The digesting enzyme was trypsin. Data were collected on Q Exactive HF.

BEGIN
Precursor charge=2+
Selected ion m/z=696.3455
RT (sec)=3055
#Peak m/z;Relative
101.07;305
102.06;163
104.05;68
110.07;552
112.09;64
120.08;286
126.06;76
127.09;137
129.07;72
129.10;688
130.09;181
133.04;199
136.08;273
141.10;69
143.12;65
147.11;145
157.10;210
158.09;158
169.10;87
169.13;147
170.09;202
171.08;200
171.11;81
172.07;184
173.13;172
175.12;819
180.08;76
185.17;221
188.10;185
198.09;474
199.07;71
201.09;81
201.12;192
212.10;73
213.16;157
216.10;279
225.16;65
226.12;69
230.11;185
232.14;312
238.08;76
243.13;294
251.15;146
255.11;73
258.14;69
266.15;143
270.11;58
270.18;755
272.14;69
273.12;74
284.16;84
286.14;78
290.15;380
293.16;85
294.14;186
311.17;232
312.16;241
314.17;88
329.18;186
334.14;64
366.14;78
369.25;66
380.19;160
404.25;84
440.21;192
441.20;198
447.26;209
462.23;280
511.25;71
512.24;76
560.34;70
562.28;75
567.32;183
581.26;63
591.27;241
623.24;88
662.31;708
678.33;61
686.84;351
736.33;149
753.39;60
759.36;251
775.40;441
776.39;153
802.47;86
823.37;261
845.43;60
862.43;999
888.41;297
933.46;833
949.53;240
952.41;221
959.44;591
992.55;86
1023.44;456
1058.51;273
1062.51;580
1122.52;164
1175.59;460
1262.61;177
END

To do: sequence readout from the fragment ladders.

Neutral precursor mass: 1390.676 Da, from m/z 696.3455 at charge 2+.

The y-ion series, read from the C-terminus, with a start of 19.018 (water plus a proton):
y1 175.12: +156.10 = R
y2 290.15: +115.03 = D
y? 623.24: +333.09 = an unassigned stretch
y? 736.33: +113.09 = L/I
y? 823.37: +87.04 = S
y? 952.41: +129.04 = E
y? 1023.44: +71.03 = A
y? 1122.52: +99.08 = V
Remainder from the last y ion to MH+: 269.16 = an unassigned stretch

Stepping through the b ions from the N-terminus, beginning from a proton (1.007):
b? 157.10: +156.09 = a gap that may be R, or G + V (this step gives no order)
b? 270.18: +113.08 = L/I
b? 369.25: +99.07 = V

That gives [gap 156.09]LVAESL[gap 333.09]DR; these steps do not settle the rest. Any L could be I.

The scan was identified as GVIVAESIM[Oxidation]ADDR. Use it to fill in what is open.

GV accounts for the 156.09 gap (calc. 156.090).
M[Oxidation]AD accounts for the 333.09 gap (calc. 333.099).
Total: 1390.676 Da calculated, 1390.676 Da from the precursor.

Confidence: 0.99
Ion assignments: [(175.12, "y1"), (270.18, "b3"), (129.10, "a2"), (959.44, "y9-CH4SO"), (1023.44, "y9"), (290.15, "y2"), (888.41, "y8-CH4SO"), (1058.51, "y10-CH4SO"), (823.37, "y7"), (759.36, "y7-CH4SO"), (952.41, "y8"), (157.10, "b2"), (1122.52, "y10"), (102.06, "imm. E"), (158.09, "y1-NH3"), (736.33, "y6"), (623.24, "y5"), (273.12, "y2-NH3"), (272.14, "y2-H2O"), (104.05, "imm. M"), (369.25, "b4"), (112.09, "imm. R-NH3")]
Further peaks fit a co-eluting peptide: QSLEASLAETEGR (2+), giving b2 216.10, y2 232.14, b3 329.18, y4 462.23, y5 591.27, y6 662.31, y7 775.40, y8 862.43, y9 933.46, y10 1062.51, y11 1175.59